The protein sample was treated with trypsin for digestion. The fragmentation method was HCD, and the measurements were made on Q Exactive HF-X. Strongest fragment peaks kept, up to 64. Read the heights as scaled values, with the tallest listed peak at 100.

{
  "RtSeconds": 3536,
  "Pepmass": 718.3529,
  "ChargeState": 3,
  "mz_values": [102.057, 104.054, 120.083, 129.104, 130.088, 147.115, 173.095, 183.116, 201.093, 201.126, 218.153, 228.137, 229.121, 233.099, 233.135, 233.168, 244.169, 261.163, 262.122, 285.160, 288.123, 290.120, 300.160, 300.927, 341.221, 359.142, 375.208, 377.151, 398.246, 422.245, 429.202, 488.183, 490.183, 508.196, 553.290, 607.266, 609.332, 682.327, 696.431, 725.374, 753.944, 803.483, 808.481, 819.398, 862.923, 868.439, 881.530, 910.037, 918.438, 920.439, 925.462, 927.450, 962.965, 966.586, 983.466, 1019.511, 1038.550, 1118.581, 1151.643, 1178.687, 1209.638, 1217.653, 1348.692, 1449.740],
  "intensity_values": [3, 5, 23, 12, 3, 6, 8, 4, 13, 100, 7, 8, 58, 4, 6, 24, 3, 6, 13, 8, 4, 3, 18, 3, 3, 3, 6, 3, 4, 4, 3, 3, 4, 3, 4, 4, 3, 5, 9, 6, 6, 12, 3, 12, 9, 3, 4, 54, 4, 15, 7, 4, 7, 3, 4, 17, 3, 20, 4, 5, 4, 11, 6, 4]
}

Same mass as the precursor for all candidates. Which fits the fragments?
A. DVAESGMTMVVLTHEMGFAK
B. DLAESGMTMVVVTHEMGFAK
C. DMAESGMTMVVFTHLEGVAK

B.

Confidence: 0.99
Marked peaks:
- 201.126: a2
- 229.121: b2
- 120.083: imm(F)
- 1118.581: y10
- 300.160: b3
- 1019.511: y9
- 920.439: y8
- 819.398: y7
- 129.104: y1-H2O
- 1217.653: y11
- 862.923: y16^2
- 218.153: y2
- 962.965: y18^2
- 725.374: y13^2
- 147.115: y1
- 1348.692: y12
- 104.054: imm(M)
- 682.327: y6
- 183.116: y3^2
- 927.450: y17^2
- 422.245: y4
- 233.099: int. MT
- 918.438: y17-H2O^2
- 1449.740: y13
- 288.123: int. AES
- 553.290: y5
- 102.057: imm(E)
- 429.202: b4
- 609.332: y11^2
- 130.088: y1-NH3
- 290.120: int. GMT
- 377.151: int. SGMT